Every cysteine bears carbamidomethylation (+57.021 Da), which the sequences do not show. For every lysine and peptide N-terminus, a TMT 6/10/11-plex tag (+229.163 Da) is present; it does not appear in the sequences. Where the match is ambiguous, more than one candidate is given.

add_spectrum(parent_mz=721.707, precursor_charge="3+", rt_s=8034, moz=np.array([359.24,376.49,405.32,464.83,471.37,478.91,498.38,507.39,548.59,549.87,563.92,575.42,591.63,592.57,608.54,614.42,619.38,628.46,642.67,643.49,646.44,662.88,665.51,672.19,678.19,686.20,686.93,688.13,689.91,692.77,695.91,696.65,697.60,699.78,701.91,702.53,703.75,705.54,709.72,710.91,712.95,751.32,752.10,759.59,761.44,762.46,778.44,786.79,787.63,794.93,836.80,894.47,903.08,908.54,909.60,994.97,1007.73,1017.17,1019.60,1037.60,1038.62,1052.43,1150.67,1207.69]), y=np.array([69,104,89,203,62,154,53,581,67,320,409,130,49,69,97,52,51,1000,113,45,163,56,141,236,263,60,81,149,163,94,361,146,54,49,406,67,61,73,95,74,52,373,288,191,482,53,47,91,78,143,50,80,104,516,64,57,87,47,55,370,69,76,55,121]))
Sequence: IQHGSGFGIEFN(+0.98)ATDALR
How sure: 99%
Runners-up: none close
Modified residues: deamidation on N12
Elemental formula: C93[13C]4H148N25[15N]O30
Bond coverage: 12 of 17
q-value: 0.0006
Precursor neutral mass: 2162.099 Da
Stretches of unproven order: I1-Q2, S5-G6, T14-D15, A16-R18
Identified fragments: 359.24 y3, 575.42 y5, 646.44 y6, 761.44 y7, 908.54 y8, 1037.60 y9, 1150.67 y10, 1207.69 y11, 678.19 y12(2+), 778.44 y15(2+), 471.37 b2, 608.54 b3, 665.51 b4, 405.32 b6(2+), 478.91 b7(2+), 507.39 b8(2+), 563.92 b9(2+), 628.46 b10(2+), 701.91 b11(2+), 759.59 b12(2+), 794.93 b13(2+), 903.08 b15(2+), 1019.60 y9-H2O, 619.38 b10-H2O(2+), 762.46 y7 iso1, 909.60 y8 iso1, 1038.62 y9 iso1

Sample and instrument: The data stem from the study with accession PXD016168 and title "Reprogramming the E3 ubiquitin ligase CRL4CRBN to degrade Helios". This sample is of Homo sapiens origin. Sample details: run type: fraction series; strain: Jurkat; material: cells; health: T-cell acute lymphoblastic leukemia cell line; time: 4 hours; tmt channels: vehicle (DMSO) x3, ALV1 1 µM, ALV2 1 µM; fraction: 20. Digested with trypsin. Acquisition: CID on Orbitrap Fusion Lumos. Fragments were measured at unit resolution, so match them within 0.5 m/z.